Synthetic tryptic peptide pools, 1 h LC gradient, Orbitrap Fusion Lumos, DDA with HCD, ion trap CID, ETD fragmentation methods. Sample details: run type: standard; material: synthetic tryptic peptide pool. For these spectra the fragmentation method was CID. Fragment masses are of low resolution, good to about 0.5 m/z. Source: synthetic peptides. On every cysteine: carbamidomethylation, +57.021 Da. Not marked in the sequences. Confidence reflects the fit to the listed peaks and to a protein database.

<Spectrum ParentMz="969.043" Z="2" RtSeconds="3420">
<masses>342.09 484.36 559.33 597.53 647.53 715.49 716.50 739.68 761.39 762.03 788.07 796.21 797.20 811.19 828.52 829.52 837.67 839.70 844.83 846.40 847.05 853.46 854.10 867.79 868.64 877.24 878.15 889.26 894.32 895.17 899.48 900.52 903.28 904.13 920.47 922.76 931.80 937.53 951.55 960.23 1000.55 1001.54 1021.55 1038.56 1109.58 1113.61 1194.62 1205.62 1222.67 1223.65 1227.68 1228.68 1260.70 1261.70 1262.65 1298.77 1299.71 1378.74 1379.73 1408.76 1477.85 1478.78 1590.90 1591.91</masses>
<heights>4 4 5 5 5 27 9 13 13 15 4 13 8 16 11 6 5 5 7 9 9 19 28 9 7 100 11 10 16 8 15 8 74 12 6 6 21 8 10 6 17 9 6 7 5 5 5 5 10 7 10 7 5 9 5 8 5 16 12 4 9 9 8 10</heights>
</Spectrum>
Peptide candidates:
- LAPEDLANLTALRVLDVGG [0.99]
Molecular formula: C85H145N23O28 | Theoretical neutral mass: 1936.0629 Da | Bonds covered: 13 of 18 | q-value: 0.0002 | Neutral mass: 1936.071 Da | Termini: one end was not made by the enzyme | Order not fixed by the main ion series: L1-A2, P3-L6
Matched peaks:
y6: 559.33
y7 +R: 715.49
y8 +L: 828.52
y9 +A: 899.48
y10 +T: 1000.55
y11 +L: 1113.61
y12 +N: 1227.68
y13 +A: 1298.77
y17^2+: 877.24
b9: 937.53
b10 +T: 1038.56
b11 +A: 1109.58
b12 +L: 1222.67
b13 +R: 1378.74
b14 +V: 1477.85
b15 +L: 1590.90
b16^2+ +D: 853.46
b17^2+ +V: 903.28
b9-NH3: 920.47
b10-NH3: 1021.55
b12-NH3: 1205.62
a12: 1194.62
p-H2O^2+: 960.23
y7 M+1: 716.50
y8 M+1: 829.52
y9 M+1: 900.52
y10 M+1: 1001.54
b12 M+1: 1223.65
y12 M+1: 1228.68
y13 M+1: 1299.71
b13 M+1: 1379.73
b14 M+1: 1478.78